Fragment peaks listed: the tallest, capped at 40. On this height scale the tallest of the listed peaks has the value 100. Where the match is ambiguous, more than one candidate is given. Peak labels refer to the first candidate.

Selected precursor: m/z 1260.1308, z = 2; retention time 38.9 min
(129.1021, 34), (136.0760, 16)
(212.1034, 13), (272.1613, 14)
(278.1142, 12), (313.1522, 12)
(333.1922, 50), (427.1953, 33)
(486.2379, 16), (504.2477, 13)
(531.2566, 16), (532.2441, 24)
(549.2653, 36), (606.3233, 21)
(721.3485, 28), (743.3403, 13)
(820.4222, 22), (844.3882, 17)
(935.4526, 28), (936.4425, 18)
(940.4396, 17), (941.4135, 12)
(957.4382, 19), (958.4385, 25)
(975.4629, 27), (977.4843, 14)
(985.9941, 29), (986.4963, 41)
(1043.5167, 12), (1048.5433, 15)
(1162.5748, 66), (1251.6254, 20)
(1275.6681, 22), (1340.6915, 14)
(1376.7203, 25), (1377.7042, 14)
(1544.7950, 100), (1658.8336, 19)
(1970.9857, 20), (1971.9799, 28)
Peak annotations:
ion	m/z
y14+	1544.7950
y10+	1162.5748
y2+	333.1922
y18++ iso1	986.4963
b5+	549.2653
int NPNT	427.1953
y18++	985.9941
y6+	721.3485
y8+	935.4526
y18+ iso1	1971.9799
b9+	975.4629
y12+	1376.7203
b9-NH3+	958.4385
b5-NH3+	532.2441
y7+	820.4222
y11+	1275.6681
y5+	606.3233
y18+	1970.9857
precursor-NH3++	1251.6254
y15+	1658.8336
b9-H2O+	957.4382
b8-NH3+	844.3882
Y immonium	136.0760
b5-H2O+	531.2566
y9+	1048.5433
b3+	272.1613
y18-NH3++	977.4843
b7-NH3+	743.3403
int NP	212.1034
int PNT	313.1522
int YN	278.1142
Proposed peptide: LGTYNPNTNPATINLDVDSSVKW (99%)
Mods: none | Molecular formula: C111H171N29O38 | Intensity explained: 85% | Protein match: Small ribosomal subunit protein bS16 (rpsP, F0RAW8) | Measured neutral mass: 2518.247 Da | Peptide ends: one end was not made by the enzyme

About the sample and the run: Species in the dataset: Cellulophaga lytica and Pseudosulfitobacter pseudonitzschiae. The sample: material: cells from agar colonies; medium: RMAR agar (1.2% agar). The protein sample was treated with trypsin for digestion. The instrument in this experiment was Orbitrap Exploris 480; ions were fragmented by HCD.